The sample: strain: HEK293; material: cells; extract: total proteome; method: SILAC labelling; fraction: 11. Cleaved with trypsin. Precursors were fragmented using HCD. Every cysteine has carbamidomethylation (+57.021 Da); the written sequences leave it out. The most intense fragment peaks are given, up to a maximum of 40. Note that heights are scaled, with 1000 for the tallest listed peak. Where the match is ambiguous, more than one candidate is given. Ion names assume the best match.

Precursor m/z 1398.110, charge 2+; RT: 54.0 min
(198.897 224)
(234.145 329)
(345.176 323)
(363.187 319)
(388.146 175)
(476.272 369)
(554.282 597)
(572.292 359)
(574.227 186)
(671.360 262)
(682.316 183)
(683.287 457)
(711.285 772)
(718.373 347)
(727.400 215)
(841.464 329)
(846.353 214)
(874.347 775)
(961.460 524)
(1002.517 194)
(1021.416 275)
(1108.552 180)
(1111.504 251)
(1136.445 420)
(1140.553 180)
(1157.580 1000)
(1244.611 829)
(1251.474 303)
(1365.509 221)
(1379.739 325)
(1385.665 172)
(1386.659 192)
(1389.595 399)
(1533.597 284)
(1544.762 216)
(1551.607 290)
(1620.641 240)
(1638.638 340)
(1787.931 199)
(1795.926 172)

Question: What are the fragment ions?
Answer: 234.145: y2, 363.187: y3, 476.272: y4, 718.373: y6, 961.460: y8, 1157.580: y10, 1244.611: y11, 1544.762: y14, 1111.504: y19++, 388.146: b4, 574.227: b5, 711.285: b6, 874.347: b7, 1021.416: b8, 1136.445: b9, 1251.474: b10, 1365.509: b11, 1551.607: b13, 1638.638: b14, 345.176: y3-H2O, 1140.553: y10-NH3, 1533.597: b13-H2O, 1620.641: b14-H2O, 683.287: a6, 846.353: a7, 1389.595: parent-NH3++, 682.316: int(PVNENQ)

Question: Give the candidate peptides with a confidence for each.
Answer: DSGQWHYFDDNSVSPVNENQIESK, very high